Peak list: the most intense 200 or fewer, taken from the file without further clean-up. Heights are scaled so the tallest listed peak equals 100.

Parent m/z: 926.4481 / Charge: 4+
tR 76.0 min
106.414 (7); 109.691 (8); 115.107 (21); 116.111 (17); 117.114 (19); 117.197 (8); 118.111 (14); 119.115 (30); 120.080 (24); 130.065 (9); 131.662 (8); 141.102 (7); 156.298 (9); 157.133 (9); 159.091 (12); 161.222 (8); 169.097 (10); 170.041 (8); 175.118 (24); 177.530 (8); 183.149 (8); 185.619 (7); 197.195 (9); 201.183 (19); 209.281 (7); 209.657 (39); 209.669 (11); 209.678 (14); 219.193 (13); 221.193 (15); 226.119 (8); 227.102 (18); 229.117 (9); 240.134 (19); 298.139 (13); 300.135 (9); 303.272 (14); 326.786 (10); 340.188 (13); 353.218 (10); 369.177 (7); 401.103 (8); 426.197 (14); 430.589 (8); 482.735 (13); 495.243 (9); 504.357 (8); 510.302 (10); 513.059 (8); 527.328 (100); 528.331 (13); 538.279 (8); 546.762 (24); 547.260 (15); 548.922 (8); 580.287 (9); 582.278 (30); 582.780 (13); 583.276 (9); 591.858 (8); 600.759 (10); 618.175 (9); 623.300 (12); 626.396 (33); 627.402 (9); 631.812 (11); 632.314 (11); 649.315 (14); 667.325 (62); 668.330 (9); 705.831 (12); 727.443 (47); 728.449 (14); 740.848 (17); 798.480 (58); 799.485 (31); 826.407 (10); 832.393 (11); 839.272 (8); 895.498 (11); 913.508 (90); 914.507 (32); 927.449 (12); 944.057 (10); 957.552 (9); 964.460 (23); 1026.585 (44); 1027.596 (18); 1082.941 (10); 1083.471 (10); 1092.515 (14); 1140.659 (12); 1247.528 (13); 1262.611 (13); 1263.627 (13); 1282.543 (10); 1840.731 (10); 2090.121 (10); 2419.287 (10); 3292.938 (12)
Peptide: RHNSATPAEQAVM[+15.9949]ASEC[+45.9877]GFNTLDALIDATVPAAIR
ID confidence: highly likely, 90%
PTMs: oxidation on M13 and methylthio (MMTS) blocking on C17
Error: +0.9 ppm
Matched intensity: 63%
Cleavages seen: 15 of 34
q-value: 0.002
Precursor neutral mass: 3701.763 Da
Peak labels: 175.118 (y1), 527.328 (y5), 626.396 (y6), 727.443 (y7), 798.480 (y8), 913.508 (y9), 1026.585 (y10), 495.243 (b4), 667.325 (b6), 964.460 (b9), 482.735 (b9++), 1092.515 (b10), 546.762 (b10++), 582.278 (b11++), 1262.611 (b12), 631.812 (b12++), 740.848 (b14++), 1282.543 (b24++), 510.302 (y5-NH3), 895.498 (y9-H2O), 649.315 (b6-H2O), 623.300 (b12-NH3++), 141.102 (int. PA-CO), 169.097 (int. PA), 229.117 (int. LD), 240.134 (int. PAA), 298.139 (int. PAE), 353.218 (int. PAAI), 426.197 (int. PAEQ), 115.107 (reporter ion), 116.111 (reporter ion), 117.114 (reporter ion), 118.111 (reporter ion), 119.115 (reporter ion), 528.331 (y5 isotope), 547.260 (b10++ isotope), 582.780 (b11++ isotope), 583.276 (b11++ 2nd isotope), 627.402 (y6 isotope), 632.314 (b12++ isotope), 668.330 (b6 isotope), 728.449 (y7 isotope), 799.485 (y8 isotope), 914.507 (y9 isotope), 1027.596 (y10 isotope)

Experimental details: Sample organism: Triticum aestivum. Sample conditions: strain: near-isogenic line pair qDSI.4B.1-8; material: flag leaf; time: 7 days after anthesis; fraction: 8. Enzyme: trypsin. Instrument | Q Exactive HF.